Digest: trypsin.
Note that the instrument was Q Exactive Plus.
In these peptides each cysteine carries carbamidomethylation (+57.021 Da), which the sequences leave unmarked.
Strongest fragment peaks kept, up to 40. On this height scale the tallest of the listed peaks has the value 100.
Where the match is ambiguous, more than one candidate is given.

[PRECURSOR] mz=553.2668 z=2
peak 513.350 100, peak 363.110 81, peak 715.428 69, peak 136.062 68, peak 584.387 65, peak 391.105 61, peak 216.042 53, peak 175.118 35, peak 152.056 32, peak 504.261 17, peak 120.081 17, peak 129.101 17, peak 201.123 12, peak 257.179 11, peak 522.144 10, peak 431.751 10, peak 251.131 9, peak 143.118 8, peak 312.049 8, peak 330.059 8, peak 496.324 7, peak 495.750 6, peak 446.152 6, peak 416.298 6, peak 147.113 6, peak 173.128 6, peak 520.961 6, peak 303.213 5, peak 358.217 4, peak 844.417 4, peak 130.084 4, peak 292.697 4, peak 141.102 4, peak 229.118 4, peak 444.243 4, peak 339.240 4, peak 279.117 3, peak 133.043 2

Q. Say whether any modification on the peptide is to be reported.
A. Yes, the peptide is modified: phosphorylation on Y1.

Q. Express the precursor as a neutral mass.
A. With 1.00728 as the proton mass, (m/z − 1.00728) × 2 = 1104.519 Da.

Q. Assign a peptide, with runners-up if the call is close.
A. Y[Phospho]FMAPLKR (secure)

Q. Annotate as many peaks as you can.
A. y4 at 513.35 | a2 at 363.11 | y6 at 715.43 | y5 at 584.39 | b2 at 391.11 | a1 at 216.04 | y1 at 175.12 | F immonium at 120.08 | y4²⁺ at 257.18 | b3 at 522.14 | y7²⁺ at 431.75 | y4-NH3 at 496.32 | y3 at 416.30 | y2 at 303.21 | y6²⁺ at 358.22 | y5²⁺ at 292.70 | internal PLK at 339.24 | internal FM at 279.12